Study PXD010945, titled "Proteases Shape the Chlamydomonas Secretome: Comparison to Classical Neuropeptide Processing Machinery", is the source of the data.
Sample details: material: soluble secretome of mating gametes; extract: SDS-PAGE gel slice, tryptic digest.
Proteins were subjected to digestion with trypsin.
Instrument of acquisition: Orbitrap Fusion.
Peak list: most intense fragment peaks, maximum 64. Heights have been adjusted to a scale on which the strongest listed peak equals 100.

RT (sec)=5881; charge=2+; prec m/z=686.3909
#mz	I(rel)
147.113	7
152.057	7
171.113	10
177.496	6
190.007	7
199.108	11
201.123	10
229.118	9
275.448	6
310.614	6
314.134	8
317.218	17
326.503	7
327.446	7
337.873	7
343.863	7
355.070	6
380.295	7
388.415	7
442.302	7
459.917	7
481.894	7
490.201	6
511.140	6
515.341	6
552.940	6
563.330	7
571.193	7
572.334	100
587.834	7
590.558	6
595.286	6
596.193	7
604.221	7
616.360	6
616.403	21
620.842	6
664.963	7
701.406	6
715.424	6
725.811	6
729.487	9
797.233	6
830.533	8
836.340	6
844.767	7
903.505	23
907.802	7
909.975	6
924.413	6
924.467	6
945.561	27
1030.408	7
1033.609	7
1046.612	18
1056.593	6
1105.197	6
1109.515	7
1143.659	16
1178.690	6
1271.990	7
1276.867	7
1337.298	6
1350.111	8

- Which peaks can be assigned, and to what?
  y1 = 147.113; internal GL = 171.113; internal PT = 199.108; a2 = 201.123; b2 = 229.118; internal DPT = 314.134; y3 = 317.218; y11-H2O²⁺ = 563.330; y11²⁺ = 572.334; y6 = 616.403; y12-H2O²⁺ = 620.842; y7 = 729.487; y8 = 830.533; y9 = 945.561; y10 = 1046.612; y11 = 1143.659

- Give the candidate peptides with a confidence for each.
  1) IDPTDTISIVGLK (high)

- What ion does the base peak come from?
  The annotation at m/z 572.334 is y11²⁺, which stands for the last 11 residues (PTDTISIVGLK), charge 2+.

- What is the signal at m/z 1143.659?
  The identity of the m/z 1143.659 peak is y11: the last 11 residues (PTDTISIVGLK), charge 1+.

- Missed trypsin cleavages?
  No site was missed.

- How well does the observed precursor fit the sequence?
  By calculation the m/z is 686.3901, which means an error of +1.1 ppm.